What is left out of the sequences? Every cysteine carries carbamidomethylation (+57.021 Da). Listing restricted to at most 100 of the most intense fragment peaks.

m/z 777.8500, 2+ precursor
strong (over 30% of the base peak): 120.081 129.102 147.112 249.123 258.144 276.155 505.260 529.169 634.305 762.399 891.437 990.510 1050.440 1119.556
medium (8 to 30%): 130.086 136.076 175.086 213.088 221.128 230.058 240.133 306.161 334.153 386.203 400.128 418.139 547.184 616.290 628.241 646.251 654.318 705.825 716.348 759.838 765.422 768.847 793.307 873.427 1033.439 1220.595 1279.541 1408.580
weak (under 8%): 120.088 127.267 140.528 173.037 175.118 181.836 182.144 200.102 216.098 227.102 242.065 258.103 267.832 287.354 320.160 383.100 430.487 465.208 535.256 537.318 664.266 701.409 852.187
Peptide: SCSTEVEKETQEK
P(correct): 99%
Elemental formula: C61H103N17O28S | Error: -1.6 ppm | Protein match: V-type proton ATPase subunit G 1 (ATP6V1G1, O75348) | Location: 68-80 | Measured neutral mass: 1553.685 Da | Residues whose order the peaks leave open: S1-C2, T10-Q11
Peaks accounted for:
147.11  y1
276.16  y2
505.26  y4
634.31  y5
762.40  y6
891.44  y7
990.51  y8
1119.56  y9
1220.60  y10
654.32  y11++
664.27  b6
793.31  b7
1050.44  b9
1279.54  b11
1408.58  b12
129.10  y1-H2O
130.09  y1-NH3
258.14  y2-H2O
386.20  y3-H2O
616.29  y5-H2O
873.43  y7-H2O
230.06  b2-H2O
418.14  b4-H2O
547.18  b5-H2O
646.25  b6-H2O
768.85  precursor-H2O++

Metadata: The analysed material came from Homo sapiens. The fragmentation method was HCD.